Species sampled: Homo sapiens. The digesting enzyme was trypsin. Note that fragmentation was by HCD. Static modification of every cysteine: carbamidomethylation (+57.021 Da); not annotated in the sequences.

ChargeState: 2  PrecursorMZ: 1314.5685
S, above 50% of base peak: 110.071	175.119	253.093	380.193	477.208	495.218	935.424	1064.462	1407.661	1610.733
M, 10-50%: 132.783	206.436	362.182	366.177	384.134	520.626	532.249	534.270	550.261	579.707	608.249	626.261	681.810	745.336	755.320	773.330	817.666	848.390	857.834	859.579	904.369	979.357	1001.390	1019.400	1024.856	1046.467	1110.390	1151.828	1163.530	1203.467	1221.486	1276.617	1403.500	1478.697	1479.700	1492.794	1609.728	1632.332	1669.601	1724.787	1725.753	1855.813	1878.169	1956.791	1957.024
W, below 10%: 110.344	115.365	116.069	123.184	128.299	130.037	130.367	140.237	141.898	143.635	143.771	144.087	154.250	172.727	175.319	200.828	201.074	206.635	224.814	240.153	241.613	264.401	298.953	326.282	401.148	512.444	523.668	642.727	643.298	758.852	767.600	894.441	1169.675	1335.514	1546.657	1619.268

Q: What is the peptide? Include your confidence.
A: ELHDMFMDMAMLVESQGEMIDR
Probability correct: 99%

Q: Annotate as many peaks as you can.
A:
b4-18: 477.21
imm. H: 110.07
b4: 495.22
y1: 175.12
internal HD: 253.09
b3: 380.19
y8: 935.42
y14 iso1: 1610.73
y12: 1407.66
y9: 1064.46
y14: 1609.73
y13 iso1: 1479.70
y13: 1478.70
y10: 1163.53
y11: 1276.62
b5-18: 608.25
b3-18: 362.18
b6: 773.33
b5: 626.26
a6: 745.34
b8-18: 1001.39
y4: 534.27
b8: 1019.40
b10-18: 1203.47
internal LHD: 366.18
internal HDM: 384.13
b6-18: 755.32
y15: 1724.79
y16: 1855.81
b10: 1221.49
b7: 904.37
y9-18: 1046.47
y7: 848.39
b13-18: 1546.66

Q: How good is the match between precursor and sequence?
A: The theoretical value, m/z 1314.5672, yields a relative error of +1.0 ppm.